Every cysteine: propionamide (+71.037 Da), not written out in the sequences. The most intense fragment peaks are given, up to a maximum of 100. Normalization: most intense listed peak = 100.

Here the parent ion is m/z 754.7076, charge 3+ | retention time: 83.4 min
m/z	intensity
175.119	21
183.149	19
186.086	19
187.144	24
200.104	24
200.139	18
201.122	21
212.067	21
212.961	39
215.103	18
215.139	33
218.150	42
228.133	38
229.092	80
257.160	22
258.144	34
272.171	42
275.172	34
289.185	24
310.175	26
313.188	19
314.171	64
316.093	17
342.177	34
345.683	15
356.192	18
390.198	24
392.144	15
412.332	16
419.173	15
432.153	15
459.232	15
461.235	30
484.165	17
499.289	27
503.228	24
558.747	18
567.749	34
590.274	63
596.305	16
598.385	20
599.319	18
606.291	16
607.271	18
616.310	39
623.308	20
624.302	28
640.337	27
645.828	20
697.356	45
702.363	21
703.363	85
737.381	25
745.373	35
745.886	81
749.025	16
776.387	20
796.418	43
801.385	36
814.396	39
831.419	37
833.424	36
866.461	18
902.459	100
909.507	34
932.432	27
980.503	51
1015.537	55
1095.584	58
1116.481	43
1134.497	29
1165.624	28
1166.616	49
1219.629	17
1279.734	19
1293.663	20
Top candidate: VQQM[+15.9949]IGQMDSLLAQLEADQK
Chance of being right: 99%
Explained intensity: 36% | Backbone bonds with an ion: 15 of 19 | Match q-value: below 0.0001 | From protein: Mitochondrial proton/calcium exchanger protein (LETM1, Q0VCA3) | Taxon: Bos taurus | Precursor neutral mass: 2261.101 Da
Fragment assignments: {"275.172": "y2", "390.198": "y3", "461.235": "y4", "590.274": "y5", "703.363": "y6", "831.419": "y7", "902.459": "y8", "1015.537": "y9", "228.133": "b2", "356.192": "b3", "503.228": "b4", "616.310": "b5", "801.385": "b7", "932.432": "b8", "1134.497": "b10", "257.160": "y2-H2O", "258.144": "y2-NH3", "814.396": "y7-NH3", "599.319": "y11-H2O 2+", "1116.481": "b10-H2O", "200.139": "a2", "749.025": "parent-NH3 3+", "313.188": "int(LAQ)", "432.153": "int(GQMD)"}
Likely co-fragmented peptide: VDVVWIVGGSSVYK [z=2] - b2 215.103, y2 310.175, b3 314.171, y8 796.418, y9 909.507, y10 1095.584

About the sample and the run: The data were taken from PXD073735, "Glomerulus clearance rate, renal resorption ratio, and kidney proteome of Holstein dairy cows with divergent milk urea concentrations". In terms of species, the sample is from Bos taurus. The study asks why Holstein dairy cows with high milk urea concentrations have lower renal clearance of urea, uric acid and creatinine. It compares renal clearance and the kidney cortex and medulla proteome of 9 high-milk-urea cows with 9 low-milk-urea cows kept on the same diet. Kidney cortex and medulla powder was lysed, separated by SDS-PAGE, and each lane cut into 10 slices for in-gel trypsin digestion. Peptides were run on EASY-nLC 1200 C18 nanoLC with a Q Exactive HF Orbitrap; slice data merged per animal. The sample: strain: German Holstein; material: kidney cortex and medulla; medium: total mixed ration, 15% crude protein. Proteins were proteolysed with trypsin. Acquisition instrument: Q Exactive HF.